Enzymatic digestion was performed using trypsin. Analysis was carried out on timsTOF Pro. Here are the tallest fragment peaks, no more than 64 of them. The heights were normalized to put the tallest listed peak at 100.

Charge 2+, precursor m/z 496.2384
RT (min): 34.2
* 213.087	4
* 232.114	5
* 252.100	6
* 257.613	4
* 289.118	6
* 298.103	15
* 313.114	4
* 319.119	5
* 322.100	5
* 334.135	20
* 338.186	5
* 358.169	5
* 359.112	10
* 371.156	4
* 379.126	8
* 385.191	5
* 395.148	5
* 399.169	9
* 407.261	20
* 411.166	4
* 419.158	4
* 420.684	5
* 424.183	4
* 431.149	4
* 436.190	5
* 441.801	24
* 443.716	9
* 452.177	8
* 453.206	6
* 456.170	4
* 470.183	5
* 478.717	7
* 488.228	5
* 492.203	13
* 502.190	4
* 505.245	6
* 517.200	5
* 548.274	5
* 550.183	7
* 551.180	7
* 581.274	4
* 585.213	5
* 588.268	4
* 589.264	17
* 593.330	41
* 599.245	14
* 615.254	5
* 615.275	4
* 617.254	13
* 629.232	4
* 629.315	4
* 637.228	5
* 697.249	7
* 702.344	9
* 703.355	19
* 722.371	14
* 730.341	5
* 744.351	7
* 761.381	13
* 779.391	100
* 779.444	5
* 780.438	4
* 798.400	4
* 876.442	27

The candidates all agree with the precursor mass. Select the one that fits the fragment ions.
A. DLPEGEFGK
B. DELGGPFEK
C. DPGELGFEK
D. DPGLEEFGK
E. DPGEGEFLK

The answer is DPGEGEFLK, option E. Matches (b and y ions) = 1 for A, 1 for B, 5 for C, 4 for D and 8 for E.

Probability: 0.99
Fragment assignments: {"779.391": "y7", "593.330": "y5", "876.442": "y8", "407.261": "y3", "722.371": "y6", "761.381": "y7-18", "617.254": "int PGEGEF", "252.100": "b3-18", "470.183": "int PGEGE", "585.213": "b6", "456.170": "b5", "213.087": "b2"}